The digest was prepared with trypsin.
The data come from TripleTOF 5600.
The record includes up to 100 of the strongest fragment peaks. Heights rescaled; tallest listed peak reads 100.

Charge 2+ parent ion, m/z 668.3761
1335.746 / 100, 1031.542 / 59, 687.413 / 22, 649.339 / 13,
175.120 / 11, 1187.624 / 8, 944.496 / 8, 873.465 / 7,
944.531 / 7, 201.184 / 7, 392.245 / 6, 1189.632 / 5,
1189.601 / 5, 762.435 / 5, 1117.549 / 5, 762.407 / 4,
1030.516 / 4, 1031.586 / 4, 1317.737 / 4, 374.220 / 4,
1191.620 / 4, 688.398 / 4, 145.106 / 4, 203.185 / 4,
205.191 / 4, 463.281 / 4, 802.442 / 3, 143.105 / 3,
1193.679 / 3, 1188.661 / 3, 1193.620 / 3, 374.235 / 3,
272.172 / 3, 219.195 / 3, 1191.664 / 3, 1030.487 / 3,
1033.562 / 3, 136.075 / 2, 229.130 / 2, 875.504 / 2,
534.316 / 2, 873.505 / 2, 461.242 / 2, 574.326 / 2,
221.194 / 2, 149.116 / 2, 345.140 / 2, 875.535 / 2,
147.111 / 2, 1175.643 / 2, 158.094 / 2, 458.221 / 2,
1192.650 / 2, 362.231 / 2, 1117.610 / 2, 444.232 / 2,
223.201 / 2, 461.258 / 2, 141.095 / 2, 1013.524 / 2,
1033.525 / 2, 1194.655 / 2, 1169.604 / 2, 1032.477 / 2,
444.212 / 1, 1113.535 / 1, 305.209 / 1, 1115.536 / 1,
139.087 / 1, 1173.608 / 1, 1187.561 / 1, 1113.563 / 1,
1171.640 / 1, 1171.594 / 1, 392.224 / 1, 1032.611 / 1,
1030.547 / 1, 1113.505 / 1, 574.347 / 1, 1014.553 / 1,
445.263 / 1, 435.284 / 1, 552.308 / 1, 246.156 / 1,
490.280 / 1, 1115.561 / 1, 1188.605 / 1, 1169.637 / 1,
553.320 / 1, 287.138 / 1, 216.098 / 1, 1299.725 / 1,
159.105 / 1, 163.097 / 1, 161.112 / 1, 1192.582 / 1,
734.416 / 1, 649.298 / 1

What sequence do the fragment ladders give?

The precursor m/z of 668.3761 at charge 2+ translates to a neutral mass of 1334.738 Da.

Series: y; read from: C-terminus; start: water plus a proton (19.018):
y1 175.120: +156.102 = R
y2 246.156: +71.036 = A
y3 374.220: +128.064 = Q
y4 461.242: +87.022 = S
y5 574.326: +113.084 = L/I
y6 687.413: +113.087 = L/I
y7 802.442: +115.029 = D
y8 873.465: +71.023 = A
What remains between the final y ion and the whole peptide (MH+)? 462.28 = a gap that may be A + S, or G + T, after taking off the terminal +304.21 (this step gives no order)

The b ions, taken from the N-terminus, build up from a proton (1.007):
b1 392.245: +391.238 = S with the terminal +304.21
b2 463.281: +71.036 = A
b3 534.316: +71.035 = A
b4 649.339: +115.023 = D
b5 762.435: +113.096 = L/I
b6 875.504: +113.069 = L/I

The matching sequence is [iTRAQ8plex]-SAADIISQAR, which has a calculated mass of 1334.746 Da. Caveat: nothing in these steps tells L from I.

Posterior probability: 0.99
Labelled peaks:
* 158.094 = y1-NH3
* 175.120 = y1
* 229.130 = y2-NH3
* 246.156 = y2
* 374.220 = y3
* 392.245 = b1
* 435.284 = a2
* 444.212 = y4-NH3
* 445.263 = b2-H2O
* 461.242 = y4
* 463.281 = b2
* 534.316 = b3
* 574.326 = y5
* 649.339 = b4
* 687.413 = y6
* 762.435 = b5
* 802.442 = y7
* 873.465 = y8
* 875.504 = b6
* 944.531 = y9
* 1335.746 = precursor